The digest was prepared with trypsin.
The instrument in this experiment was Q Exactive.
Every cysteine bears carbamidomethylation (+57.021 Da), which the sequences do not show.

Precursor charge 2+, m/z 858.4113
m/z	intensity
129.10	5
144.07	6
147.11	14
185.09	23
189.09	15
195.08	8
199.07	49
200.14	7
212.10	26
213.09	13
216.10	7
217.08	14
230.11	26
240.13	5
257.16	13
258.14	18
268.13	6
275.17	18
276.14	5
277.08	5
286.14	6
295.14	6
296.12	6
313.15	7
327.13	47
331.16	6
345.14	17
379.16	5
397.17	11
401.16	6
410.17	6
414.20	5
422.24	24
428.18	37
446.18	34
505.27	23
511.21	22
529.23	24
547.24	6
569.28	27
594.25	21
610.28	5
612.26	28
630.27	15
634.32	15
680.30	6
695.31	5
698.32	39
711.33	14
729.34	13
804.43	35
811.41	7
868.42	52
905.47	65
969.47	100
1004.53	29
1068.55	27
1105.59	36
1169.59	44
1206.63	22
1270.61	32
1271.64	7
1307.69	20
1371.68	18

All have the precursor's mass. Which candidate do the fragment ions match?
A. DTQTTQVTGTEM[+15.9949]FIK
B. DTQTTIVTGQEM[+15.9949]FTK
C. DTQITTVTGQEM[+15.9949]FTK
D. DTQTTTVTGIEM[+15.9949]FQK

D

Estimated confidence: 99%
Peaks accounted for: [(129.10, "y1-H2O"), (147.11, "y1"), (189.09, "a2"), (199.07, "b2-H2O"), (212.10, "internal-TQ-H2O"), (217.08, "b2"), (230.11, "internal-TQ"), (257.16, "y2-H2O"), (258.14, "y2-NH3"), (275.17, "y2"), (276.14, "internal-FQ"), (277.08, "internal-EM[+15.9949]"), (313.15, "internal-TQT-H2O"), (327.13, "b3-H2O"), (331.16, "internal-TQT"), (345.14, "b3"), (422.24, "y3"), (428.18, "b4-H2O"), (446.18, "b4"), (505.27, "y4-CH4SO"), (529.23, "b5-H2O"), (547.24, "b5"), (569.28, "y4"), (630.27, "b6-H2O"), (634.32, "y5-CH4SO"), (680.30, "y5-H2O"), (698.32, "y5"), (729.34, "b7-H2O"), (804.43, "y7-CH4SO"), (811.41, "y6"), (868.42, "y7"), (905.47, "y8-CH4SO"), (969.47, "y8"), (1004.53, "y9-CH4SO"), (1068.55, "y9"), (1105.59, "y10-CH4SO"), (1169.59, "y10"), (1206.63, "y11-CH4SO"), (1270.61, "y11"), (1307.69, "y12-CH4SO"), (1371.68, "y12")]